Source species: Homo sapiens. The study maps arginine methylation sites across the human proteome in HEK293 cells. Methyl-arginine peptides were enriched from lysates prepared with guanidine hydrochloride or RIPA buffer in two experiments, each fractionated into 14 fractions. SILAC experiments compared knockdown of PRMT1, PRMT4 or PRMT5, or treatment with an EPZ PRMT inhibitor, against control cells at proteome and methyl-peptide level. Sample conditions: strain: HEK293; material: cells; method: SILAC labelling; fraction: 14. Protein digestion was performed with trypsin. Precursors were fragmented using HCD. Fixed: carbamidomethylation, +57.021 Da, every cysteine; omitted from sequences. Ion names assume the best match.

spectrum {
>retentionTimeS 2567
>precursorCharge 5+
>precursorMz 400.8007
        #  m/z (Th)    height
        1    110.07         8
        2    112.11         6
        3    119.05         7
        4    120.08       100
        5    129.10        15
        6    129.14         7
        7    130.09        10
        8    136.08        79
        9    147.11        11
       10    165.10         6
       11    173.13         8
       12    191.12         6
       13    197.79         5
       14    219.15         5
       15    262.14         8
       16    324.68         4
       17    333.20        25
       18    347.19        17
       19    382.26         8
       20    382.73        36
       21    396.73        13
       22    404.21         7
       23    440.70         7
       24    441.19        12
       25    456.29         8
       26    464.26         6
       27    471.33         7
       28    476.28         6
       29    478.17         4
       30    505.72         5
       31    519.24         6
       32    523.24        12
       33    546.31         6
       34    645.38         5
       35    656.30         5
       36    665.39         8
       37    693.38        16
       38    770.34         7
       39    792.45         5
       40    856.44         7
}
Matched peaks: 147.11: y1; 262.14: y2; 404.21: y4; 519.24: y5; 656.30: y6; 770.34: y7; 523.24: y9^2; 546.31: b5; 693.38: b6; 347.19: b6^2; 792.45: b7; 396.73: b7^2; 129.10: y1-H2O; 130.09: y1-NH3; 440.70: y8-H2O^2; 441.19: y8-NH3^2; 665.39: a6; 110.07: Imm-H; 120.08: Imm-F; 136.08: Imm-Y
Ranking:
  KRGFGFVYFQNHDAADK, probability 99%
Modifications: none | Precursor error: -1.5 ppm | Share of listed intensity explained: 67% | From protein: Heterogeneous nuclear ribonucleoprotein A0 (HNRNPA0, Q13151) | Position in protein: 138-154 | Order not fixed by the main ion series: K1-G5, F9-Q10